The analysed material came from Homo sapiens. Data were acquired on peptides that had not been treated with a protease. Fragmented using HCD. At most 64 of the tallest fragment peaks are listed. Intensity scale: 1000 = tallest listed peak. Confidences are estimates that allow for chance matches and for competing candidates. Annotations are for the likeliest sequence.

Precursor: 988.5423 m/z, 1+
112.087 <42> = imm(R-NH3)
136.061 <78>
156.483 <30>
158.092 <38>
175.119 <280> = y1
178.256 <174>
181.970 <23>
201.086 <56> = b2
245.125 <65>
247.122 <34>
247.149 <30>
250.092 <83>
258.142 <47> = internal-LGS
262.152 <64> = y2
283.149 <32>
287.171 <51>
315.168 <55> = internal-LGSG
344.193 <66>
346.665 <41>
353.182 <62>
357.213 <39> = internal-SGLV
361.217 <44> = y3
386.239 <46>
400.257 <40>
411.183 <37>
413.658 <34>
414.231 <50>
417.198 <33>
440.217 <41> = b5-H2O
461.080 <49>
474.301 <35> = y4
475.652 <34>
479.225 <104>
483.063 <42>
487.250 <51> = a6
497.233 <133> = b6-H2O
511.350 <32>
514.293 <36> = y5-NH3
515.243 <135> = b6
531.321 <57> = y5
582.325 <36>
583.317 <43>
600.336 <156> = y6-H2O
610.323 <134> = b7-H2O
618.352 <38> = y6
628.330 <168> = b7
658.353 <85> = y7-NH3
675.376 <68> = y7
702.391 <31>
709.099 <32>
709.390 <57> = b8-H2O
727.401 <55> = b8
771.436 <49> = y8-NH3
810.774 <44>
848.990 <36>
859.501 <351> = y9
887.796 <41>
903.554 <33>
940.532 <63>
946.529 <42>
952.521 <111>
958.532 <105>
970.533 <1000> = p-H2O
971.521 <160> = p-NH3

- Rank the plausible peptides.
  EALGSGLVSR
Est. probability: 99%
Alternative assignments: none in contention

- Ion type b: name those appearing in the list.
  b2, b6, b7 and b8.

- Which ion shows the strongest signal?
  The annotation at m/z 970.533 is p-H2O, which stands for the whole peptide after loss of water.

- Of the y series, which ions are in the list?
  y1, y2, y3, y4, y5, y6, y7 and y9.